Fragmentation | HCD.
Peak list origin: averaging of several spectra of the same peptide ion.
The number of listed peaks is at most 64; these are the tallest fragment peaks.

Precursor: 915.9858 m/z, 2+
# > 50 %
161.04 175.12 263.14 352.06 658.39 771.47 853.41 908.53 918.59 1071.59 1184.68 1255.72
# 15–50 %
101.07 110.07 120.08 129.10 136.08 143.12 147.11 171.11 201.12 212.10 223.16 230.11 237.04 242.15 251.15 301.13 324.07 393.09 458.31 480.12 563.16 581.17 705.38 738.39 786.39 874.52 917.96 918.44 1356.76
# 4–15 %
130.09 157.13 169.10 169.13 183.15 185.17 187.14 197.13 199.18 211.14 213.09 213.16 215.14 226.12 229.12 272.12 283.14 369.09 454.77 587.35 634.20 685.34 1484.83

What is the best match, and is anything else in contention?
RSCQTALYHIAEALVR
Conf.: high
Alternative assignments: n/a

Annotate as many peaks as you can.
101.07 = Q immonium, 110.07 = H immonium, 136.08 = Y immonium, 175.12 = y1, 272.12 = internal AEA, 454.77 = y8++, 458.31 = y4, 587.35 = y5, 658.39 = y6, 771.47 = y7, 908.53 = y8, 1071.59 = y9, 1184.68 = y10, 1255.72 = y11, 1356.76 = y12, 1484.83 = y13

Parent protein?
Isoleucine--tRNA ligase (ileS, P00956), residues 746 to 761.

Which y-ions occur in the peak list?
y1, y4, y5, y6, y7, y8, y9, y10, y11, y12 and y13.

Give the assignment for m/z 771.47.
m/z 771.47 is labelled y7, which refers to the last 7 residues (IAEALVR), charge 1+.